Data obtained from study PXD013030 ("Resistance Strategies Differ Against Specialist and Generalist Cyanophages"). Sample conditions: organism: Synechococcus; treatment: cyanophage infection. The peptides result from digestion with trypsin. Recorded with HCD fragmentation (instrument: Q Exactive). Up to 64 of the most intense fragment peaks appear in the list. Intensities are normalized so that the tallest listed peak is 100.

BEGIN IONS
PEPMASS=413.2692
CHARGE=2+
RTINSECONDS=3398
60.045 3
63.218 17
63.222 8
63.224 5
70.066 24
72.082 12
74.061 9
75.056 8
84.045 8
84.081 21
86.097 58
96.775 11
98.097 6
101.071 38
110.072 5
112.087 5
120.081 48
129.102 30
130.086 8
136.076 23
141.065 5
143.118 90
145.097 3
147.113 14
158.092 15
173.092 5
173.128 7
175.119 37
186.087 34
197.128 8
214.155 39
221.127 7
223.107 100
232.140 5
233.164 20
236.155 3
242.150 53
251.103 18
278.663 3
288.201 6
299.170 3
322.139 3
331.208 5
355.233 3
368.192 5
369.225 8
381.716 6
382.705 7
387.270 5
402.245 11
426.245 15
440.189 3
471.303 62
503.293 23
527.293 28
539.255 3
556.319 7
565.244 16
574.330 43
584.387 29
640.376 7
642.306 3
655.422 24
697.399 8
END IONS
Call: [Carbamidomethyl]-IAIPAKR
Estimated confidence: favoured, 75%
Neutral mass: 824.524 Da
Interpreted peaks:
y_1: 175.119
y_4: 471.303
y_4++: 236.155
y_5: 584.387
y_6: 655.422
b_2: 242.150
b_3: 355.233
y_1-NH3: 158.092
a_1: 143.118
a_2: 214.155
Imm-P: 70.066
Imm-K-NH3: 84.081
Imm-L/I: 86.097
Imm-R-NH3: 112.087